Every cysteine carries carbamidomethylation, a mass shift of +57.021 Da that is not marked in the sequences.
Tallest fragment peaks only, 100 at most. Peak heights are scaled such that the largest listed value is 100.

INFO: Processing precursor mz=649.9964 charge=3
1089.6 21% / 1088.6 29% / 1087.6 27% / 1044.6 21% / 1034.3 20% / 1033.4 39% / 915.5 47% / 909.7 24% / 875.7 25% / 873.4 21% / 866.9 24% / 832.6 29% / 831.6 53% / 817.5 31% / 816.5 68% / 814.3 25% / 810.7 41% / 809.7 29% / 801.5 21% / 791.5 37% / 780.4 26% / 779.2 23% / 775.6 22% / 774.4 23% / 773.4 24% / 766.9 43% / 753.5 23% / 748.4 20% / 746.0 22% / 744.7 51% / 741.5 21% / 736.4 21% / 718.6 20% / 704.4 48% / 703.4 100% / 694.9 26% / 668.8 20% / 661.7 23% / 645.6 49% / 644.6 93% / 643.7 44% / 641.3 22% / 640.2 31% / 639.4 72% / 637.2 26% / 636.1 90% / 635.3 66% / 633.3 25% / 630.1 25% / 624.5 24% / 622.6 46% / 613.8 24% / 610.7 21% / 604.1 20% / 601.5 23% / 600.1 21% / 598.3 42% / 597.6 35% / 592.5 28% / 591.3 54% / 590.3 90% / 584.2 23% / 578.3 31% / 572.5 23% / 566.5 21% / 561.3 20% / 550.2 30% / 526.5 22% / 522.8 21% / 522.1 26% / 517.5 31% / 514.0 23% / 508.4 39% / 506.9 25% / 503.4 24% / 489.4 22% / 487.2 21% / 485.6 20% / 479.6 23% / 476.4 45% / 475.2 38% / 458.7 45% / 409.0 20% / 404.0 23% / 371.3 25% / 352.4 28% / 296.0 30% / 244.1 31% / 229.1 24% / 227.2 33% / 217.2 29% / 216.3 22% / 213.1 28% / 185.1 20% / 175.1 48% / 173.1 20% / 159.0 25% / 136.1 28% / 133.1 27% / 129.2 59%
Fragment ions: 703.4 y6; 590.3 y5; 816.5 y7; 831.6 y14++; 704.4 y6 iso1; 175.1 y1; 915.5 y8; 458.7 y8++; 766.9 y13++; 1033.4 b8; 475.2 y4; 597.6 y15+++; 817.5 y7 iso1; 517.5 b8++; 159.0 b1; 522.8 y9++; 1044.6 y9; 1034.3 b8 iso1
Match: (+43.01)-DKEEDMLEVLLDATKR
Match confidence: fairly high
Calculated mass: 1946.9619 Da; Precursor mass error: +2.8 ppm; Species: Mus musculus; Precursor neutral mass: 1946.967 Da; Residues the ladder does not order: E4-L7, A13-K15

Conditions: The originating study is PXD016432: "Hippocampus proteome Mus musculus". The sample material stems from Mus musculus. For digestion, trypsin was used. The instrument was Orbitrap Fusion ETD, and the fragmentation method was HCD. Fragment tolerance: 0.5 m/z.